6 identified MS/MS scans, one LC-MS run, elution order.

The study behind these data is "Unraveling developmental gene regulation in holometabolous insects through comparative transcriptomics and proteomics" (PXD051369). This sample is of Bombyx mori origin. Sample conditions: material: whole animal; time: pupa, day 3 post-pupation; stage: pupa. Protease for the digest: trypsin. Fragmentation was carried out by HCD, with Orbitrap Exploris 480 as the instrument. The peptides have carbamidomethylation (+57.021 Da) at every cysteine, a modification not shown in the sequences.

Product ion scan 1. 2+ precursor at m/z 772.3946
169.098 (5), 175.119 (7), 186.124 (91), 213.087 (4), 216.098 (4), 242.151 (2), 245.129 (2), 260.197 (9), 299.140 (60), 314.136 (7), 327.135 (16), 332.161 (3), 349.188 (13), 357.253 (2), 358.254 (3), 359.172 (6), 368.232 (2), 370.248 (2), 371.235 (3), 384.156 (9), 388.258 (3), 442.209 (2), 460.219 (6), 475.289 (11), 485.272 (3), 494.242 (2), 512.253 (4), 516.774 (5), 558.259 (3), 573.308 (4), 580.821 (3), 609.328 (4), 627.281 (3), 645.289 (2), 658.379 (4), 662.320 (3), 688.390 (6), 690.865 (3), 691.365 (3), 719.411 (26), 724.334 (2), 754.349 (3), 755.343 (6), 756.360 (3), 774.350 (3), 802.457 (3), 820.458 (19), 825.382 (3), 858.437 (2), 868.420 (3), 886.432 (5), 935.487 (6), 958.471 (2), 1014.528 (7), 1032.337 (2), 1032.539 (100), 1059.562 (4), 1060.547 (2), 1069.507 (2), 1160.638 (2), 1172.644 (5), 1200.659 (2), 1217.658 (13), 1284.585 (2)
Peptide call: YYGKPDTPFSQLK (almost certain)
Explained intensity: 83%
Backbone bonds with an ion: 10 of 12
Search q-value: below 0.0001
Ions assigned: y2 260.197; y3 388.258; y4 475.289; y6 719.411; y7 820.458; y8 935.487; y9 1032.539; y9++ 516.774; y10 1160.638; y10++ 580.821; y11 1217.658; y11++ 609.328; y12++ 690.865; b2 327.135; b3 384.156; b4 512.253; b6 724.334; b7 825.382; b9 1069.507; b11 1284.585; y3-H2O 370.248; y9-H2O 1014.528; b4-H2O 494.242; a2 299.140; int GK 186.124; int PD 213.087; int SQ 216.098; int QL 242.151; int PF 245.129; int PDT 314.136; int PFS 332.161; int YGK 349.188; int PFSQ 460.219; int PDTPF 558.259; int PFSQL 573.308; int PDTPFS 645.289; y12++ M+1 691.365

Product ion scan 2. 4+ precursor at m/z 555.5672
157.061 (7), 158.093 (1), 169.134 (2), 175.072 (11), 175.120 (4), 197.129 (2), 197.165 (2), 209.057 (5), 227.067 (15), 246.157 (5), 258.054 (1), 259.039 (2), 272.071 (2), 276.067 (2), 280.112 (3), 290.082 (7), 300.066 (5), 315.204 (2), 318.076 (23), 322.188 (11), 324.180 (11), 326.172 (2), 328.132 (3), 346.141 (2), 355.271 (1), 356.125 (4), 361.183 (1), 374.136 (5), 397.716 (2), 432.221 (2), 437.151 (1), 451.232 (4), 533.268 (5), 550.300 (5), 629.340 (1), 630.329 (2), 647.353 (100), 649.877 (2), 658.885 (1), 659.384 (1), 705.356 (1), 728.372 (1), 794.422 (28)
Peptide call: KIIPIDEHIGISISGLTADAR (highly likely)
Explained intensity: 9%
Backbone bonds with an ion: 7 of 20
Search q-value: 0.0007
Ions assigned: y1 175.120; y2 246.157; y3 361.183; y4 432.221; y5 533.268; b3 355.271; b12++ 658.885; y1-NH3 158.093; b3-H2O++ 169.134; b12-H2O++ 649.877; b12++ M+1 659.384

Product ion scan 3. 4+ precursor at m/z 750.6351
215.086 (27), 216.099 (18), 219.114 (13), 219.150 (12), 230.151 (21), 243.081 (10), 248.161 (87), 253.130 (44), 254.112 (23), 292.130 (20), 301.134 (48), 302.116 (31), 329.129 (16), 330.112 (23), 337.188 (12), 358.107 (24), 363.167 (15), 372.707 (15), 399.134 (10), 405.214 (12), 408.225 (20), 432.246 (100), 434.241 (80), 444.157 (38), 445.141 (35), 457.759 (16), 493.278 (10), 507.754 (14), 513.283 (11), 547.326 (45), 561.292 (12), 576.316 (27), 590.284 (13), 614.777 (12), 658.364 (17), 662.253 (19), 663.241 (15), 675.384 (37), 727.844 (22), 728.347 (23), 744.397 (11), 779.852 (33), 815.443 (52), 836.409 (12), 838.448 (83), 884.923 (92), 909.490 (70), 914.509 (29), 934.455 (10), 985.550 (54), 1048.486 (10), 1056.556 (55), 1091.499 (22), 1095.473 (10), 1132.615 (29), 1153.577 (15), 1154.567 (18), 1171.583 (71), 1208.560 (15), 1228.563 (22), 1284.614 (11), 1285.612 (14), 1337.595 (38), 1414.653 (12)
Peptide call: KIGYNPAAVAFVPISGWHGDNMLEPSTK (almost certain)
Explained intensity: 39%
Backbone bonds with an ion: 15 of 27
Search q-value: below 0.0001
Ions assigned: y2 248.161; y4 432.246; y5 561.292; y10 1091.499; y11 1228.563; y12 1414.653; y14++ 779.852; y16++ 884.923; y16+++ 590.284; y17++ 934.455; b5 576.316; b6++ 337.188; b7++ 372.707; b8 815.443; b8++ 408.225; b9 914.509; b9++ 457.759; b10 985.550; b10++ 493.278; b11 1132.615; y2-H2O 230.151; b22-H2O++ 1154.567; int AF 219.114

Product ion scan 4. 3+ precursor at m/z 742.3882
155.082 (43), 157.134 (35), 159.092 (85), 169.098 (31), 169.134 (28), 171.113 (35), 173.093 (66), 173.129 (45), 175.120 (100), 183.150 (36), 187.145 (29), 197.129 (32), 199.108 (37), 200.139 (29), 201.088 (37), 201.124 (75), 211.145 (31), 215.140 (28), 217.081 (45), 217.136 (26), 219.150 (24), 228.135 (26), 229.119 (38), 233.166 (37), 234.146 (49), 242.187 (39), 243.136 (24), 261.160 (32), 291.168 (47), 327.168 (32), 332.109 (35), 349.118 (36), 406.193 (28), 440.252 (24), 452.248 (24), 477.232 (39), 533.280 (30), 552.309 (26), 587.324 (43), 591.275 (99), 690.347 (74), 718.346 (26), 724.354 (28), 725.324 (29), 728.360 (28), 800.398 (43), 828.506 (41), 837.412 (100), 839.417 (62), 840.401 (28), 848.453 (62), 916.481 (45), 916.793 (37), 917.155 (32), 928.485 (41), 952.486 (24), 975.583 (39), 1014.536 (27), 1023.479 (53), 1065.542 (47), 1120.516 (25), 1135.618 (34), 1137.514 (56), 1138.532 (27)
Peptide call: IKFPTQLFINGEFVNADSGK (highly likely)
Explained intensity: 27%
Backbone bonds with an ion: 11 of 19
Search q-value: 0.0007
Ions assigned: y3 291.168; y4 406.193; y5 477.232; y6 591.275; y7 690.347; y8 837.412; y10 1023.479; y11 1137.514; b2 242.187; b7 828.506; b8 975.583; int PTQ 327.168; int PTQL 440.252; int PTQLF 587.324

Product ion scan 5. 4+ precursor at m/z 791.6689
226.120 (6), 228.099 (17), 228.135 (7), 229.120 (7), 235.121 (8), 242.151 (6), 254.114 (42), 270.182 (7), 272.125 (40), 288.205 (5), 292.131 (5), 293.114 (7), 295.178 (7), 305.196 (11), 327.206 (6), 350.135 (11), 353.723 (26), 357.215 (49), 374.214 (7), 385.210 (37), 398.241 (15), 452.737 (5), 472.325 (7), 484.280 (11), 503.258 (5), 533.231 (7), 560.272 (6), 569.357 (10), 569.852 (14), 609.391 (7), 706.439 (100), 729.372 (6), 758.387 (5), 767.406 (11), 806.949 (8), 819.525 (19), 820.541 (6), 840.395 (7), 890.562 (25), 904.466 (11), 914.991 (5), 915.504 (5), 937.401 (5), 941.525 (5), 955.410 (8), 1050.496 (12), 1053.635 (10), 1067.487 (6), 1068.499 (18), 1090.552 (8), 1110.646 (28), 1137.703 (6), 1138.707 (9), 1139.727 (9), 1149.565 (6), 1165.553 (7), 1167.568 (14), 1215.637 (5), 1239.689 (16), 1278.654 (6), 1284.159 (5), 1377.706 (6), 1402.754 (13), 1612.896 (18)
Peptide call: TIGIVLDSGDGVSHTVPIYEGYALPHAILR (highly likely)
Explained intensity: 46%
Backbone bonds with an ion: 12 of 29
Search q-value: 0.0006
Ions assigned: y2 288.205; y4 472.325; y5 609.391; y5++ 305.196; y6 706.439; y6++ 353.723; y7 819.525; y8 890.562; y9 1053.635; y10 1110.646; y11 1239.689; y12 1402.754; y14 1612.896; y14++ 806.949; y24++ 1284.159; b16-H2O++ 767.406; int GIV 270.182; int DGV 272.125; int GYA 292.131; int YEG 350.135; int PIYEG 560.272

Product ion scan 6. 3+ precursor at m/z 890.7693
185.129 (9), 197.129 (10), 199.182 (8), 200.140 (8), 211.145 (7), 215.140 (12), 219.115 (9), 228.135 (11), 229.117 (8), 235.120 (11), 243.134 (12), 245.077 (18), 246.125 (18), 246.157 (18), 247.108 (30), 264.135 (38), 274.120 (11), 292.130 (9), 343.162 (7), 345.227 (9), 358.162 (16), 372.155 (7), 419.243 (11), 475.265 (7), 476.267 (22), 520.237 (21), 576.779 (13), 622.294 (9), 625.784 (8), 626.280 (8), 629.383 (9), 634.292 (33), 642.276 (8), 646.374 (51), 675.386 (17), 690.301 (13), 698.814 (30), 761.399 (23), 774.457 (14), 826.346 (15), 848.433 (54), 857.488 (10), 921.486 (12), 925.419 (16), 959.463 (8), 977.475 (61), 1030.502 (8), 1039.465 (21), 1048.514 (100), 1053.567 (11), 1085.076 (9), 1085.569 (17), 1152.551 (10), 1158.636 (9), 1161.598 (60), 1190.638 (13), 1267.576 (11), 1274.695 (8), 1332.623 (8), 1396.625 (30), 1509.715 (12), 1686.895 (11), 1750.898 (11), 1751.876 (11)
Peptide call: IENHQGM(ox)VNLDEIIAESDGIMVAR (almost certain)
Explained intensity: 69%
Backbone bonds with an ion: 17 of 23
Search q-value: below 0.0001
Ions assigned: y2 246.157; y3 345.227; y4 476.267; y6 646.374; y7 761.399; y8 848.433; y9 977.475; y10 1048.514; y11 1161.598; b2 243.134; b5 622.294; b7 826.346; b8 925.419; b9 1039.465; b9++ 520.237; b10 1152.551; b10++ 576.779; b11 1267.576; b11++ 634.292; b12 1396.625; b12++ 698.814; b13 1509.715; y9-H2O 959.463; y10-H2O 1030.502; b11-NH3++ 625.784; b12-CH4SO 1332.623; b12-NH3++ 690.301; a2 215.140; int IA 185.129; int NL-CO 200.140; int NL 228.135; int LD 229.117; int DE 245.077; int NLD 343.162; int LDE 358.162; b11-NH3++ M+1 626.280